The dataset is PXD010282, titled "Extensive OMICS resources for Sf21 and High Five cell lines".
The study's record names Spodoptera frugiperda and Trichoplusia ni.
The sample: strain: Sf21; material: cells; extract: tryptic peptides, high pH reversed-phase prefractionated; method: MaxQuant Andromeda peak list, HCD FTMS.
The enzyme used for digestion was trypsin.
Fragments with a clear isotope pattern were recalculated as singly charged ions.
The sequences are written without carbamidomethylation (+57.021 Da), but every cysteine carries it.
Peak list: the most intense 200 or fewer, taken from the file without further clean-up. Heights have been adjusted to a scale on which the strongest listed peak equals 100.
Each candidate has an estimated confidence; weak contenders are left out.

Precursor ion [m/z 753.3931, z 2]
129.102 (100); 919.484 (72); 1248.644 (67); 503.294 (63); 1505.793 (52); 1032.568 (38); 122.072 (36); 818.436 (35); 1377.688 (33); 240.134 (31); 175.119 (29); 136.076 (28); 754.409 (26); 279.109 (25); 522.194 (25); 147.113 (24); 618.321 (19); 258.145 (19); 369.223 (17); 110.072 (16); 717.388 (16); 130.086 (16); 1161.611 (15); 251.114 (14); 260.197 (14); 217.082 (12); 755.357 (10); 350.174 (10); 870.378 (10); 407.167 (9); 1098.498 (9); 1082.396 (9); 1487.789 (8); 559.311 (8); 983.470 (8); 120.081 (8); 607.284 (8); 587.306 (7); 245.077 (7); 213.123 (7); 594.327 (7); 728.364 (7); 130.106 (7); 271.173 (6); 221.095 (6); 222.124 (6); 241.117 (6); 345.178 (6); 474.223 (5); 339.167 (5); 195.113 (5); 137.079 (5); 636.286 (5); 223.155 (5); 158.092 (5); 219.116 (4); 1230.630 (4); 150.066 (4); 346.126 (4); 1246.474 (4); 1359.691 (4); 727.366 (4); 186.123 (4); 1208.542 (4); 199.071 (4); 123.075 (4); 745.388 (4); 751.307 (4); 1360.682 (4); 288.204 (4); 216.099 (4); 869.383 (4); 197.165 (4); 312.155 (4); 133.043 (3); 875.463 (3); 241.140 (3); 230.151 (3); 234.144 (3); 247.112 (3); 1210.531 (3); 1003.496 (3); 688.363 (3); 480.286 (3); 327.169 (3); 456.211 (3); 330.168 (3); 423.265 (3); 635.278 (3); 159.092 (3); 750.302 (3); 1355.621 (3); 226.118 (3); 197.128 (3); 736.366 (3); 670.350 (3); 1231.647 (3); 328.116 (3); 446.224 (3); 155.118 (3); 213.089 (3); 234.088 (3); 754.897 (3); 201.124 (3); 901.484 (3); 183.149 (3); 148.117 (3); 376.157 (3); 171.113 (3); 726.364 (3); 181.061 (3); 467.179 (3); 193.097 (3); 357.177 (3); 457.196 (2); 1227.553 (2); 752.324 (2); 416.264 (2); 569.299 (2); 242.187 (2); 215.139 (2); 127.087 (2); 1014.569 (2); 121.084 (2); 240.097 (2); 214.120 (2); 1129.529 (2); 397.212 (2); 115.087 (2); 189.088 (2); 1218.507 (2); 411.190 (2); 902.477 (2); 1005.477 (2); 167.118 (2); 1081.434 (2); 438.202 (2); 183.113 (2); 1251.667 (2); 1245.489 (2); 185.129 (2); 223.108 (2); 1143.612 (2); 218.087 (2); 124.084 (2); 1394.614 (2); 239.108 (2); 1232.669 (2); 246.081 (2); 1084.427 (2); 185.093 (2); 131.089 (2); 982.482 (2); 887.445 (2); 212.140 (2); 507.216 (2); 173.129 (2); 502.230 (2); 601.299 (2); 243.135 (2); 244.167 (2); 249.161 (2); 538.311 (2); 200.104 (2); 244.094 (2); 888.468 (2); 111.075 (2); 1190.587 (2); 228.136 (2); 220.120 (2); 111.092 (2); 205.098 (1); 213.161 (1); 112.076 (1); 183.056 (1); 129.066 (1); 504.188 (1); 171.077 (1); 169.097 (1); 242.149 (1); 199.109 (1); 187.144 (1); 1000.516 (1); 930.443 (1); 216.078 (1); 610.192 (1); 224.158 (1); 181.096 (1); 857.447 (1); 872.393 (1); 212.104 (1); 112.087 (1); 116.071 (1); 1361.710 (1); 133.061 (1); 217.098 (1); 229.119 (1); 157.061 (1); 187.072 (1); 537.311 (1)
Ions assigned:
- y1 +R, 175.12
- y2 +I, 288.20
- y3 +Q, 416.26
- y4 +S, 503.29
- y5 +D, 618.32
- y6 +V, 717.39
- y7 +T, 818.44
- y8 +T, 919.48
- y9 +L, 1032.57
- y10 +E, 1161.61
- y11 +S, 1248.64
- y12 +E, 1377.69
- b2 +KE, 258.15
- b3 +S, 345.18
- b4 +E, 474.22
- b5 +L, 587.31
- b8 +TTV, 888.47
- b9 +D, 1003.50
- y1-NH3, 158.09
- y5-NH3, 601.30
- y10-H2O, 1143.61
- y11-H2O, 1230.63
- b2-H2O, 240.13
- b2-NH3, 241.12
- b3-H2O, 327.17
- b4-H2O, 456.21
- b4-NH3, 457.20
- b5-H2O, 569.30
- a2, 230.15
- a4, 446.22
- a5, 559.31
- internal TV-CO, 173.13
- internal TV-H2O, 183.11
- internal LT-CO, 187.14
- internal ES-CO, 189.09
- internal LT-H2O, 197.13
- internal ES-H2O, 199.07
- internal TV, 201.12
- internal LT, 215.14
- internal SQ, 216.10
- internal ES, 217.08
- internal QI, 242.15
- internal EL, 243.14
- internal SEL-H2O, 312.16
- internal ESE-H2O, 328.12
- internal SEL, 330.17
- internal ESE, 346.13
- imm R-NH3, 112.09
- internal ES iso1, 218.09
- b2-H2O iso1, 241.14
First choice: KESELTTVDSQIR
ID confidence: 99%
Mods: none; Molecular formula: C62H108N18O25; Precursor mass error: -1.1 ppm; Intensity explained: 41%; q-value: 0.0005